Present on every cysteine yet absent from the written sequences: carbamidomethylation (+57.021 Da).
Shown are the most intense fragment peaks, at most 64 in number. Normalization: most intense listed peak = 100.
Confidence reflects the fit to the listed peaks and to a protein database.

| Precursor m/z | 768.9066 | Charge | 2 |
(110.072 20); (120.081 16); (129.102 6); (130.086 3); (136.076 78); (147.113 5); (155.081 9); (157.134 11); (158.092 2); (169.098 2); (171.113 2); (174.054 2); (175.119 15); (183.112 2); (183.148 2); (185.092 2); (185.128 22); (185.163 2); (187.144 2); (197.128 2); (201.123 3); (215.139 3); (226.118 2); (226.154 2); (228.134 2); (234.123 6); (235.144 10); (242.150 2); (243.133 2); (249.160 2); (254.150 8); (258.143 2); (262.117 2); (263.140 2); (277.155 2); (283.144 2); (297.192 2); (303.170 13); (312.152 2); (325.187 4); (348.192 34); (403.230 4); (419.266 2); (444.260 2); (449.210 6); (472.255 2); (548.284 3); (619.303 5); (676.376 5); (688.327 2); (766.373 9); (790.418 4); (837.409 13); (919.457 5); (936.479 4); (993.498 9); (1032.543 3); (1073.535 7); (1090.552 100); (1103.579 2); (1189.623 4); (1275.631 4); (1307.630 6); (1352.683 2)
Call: ALYVPGVAFSEVER
Probability: 0.99
Modified residues: none
Elemental formula: C71H109N17O21
Intensity explained: 75%
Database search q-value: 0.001
Neutral mass: 1535.799 Da
Specificity: one end was not made by the enzyme
Residues the ladder does not order: A1-L2, S10-E11, V12-E13
Matched peaks: 1090.55 [y10] | 136.08 [imm(Y)] | 348.19 [b3] | 185.13 [b2] | 120.08 [imm(F)] | 175.12 [y1] | 837.41 [y7] | 157.13 [a2] | 235.14 [internal-YV-CO] | 993.50 [y9] | 155.08 [internal-PG] | 766.37 [y6] | 254.15 [internal-VPG] | 1073.54 [y10-NH3] | 919.46 [y8-NH3] | 619.30 [y5] | 325.19 [internal-PGVA] | 1189.62 [y11] | 403.23 [y3] | 936.48 [y8] | 171.11 [internal-VA] | 472.26 [internal-PGVAF] | 1352.68 [y12] | 228.13 [internal-GVA] | 197.13 [internal-VP] | 263.14 [internal-YV] | 277.16 [internal-LY] | 158.09 [y1-NH3] | 249.16 [internal-LY-CO]

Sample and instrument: The study's record names Spodoptera frugiperda and Trichoplusia ni. The sample: strain: Sf21; material: cells; extract: tryptic peptides, high pH reversed-phase prefractionated; method: MaxQuant Andromeda peak list, HCD FTMS. The proteins had been digested by trypsin. Multiply charged fragments may be listed at their singly charged m/z, since the data were charge-deconvoluted.